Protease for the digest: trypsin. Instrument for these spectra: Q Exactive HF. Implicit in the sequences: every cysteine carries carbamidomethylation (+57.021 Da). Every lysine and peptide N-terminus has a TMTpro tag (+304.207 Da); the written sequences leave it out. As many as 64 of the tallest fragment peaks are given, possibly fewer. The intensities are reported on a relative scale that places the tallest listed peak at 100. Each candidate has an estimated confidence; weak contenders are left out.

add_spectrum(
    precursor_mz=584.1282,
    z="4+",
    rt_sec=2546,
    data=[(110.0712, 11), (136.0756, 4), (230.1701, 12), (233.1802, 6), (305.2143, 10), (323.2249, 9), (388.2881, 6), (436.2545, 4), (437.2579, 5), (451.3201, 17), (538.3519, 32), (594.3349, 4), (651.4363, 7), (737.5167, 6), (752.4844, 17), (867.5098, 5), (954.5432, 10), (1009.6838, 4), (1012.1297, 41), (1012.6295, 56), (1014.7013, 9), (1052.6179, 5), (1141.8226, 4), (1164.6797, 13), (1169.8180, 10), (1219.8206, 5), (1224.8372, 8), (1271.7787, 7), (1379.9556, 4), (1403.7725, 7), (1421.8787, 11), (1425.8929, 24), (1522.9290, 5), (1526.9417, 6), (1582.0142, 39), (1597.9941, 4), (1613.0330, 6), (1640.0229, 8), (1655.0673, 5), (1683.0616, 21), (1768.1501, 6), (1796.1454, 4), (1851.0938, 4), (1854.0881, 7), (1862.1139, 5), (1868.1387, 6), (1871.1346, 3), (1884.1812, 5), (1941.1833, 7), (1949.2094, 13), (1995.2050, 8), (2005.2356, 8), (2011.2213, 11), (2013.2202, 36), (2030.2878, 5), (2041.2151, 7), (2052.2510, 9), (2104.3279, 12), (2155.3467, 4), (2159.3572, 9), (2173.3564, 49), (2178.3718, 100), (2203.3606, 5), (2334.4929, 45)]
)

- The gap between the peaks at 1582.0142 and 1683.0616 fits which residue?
  With a residue mass of 101.0477, threonine (T) matches the gap of 101.0474.

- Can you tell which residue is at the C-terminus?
  Residue: lysine (K).

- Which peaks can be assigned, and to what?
  y1 = 451.3201 | y2 = 538.3519 | y3 = 651.4363 | y4 = 752.4844 | y5 = 867.5098 | y6 = 954.5432 | y8 = 1164.6797 | b1 = 737.5167 | b2 = 1169.8180 | b4 = 1379.9556 | b6 = 1582.0142 | b7 = 1683.0616 | b8 = 1796.1454 | a2 = 1141.8226 | a7 = 1655.0673 | a8 = 1768.1501 | tag ion = 305.2143

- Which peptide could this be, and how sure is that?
  KKPISDTISK
How sure: confident, 99%

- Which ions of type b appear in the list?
  b1, b2, b4, b6, b7 and b8.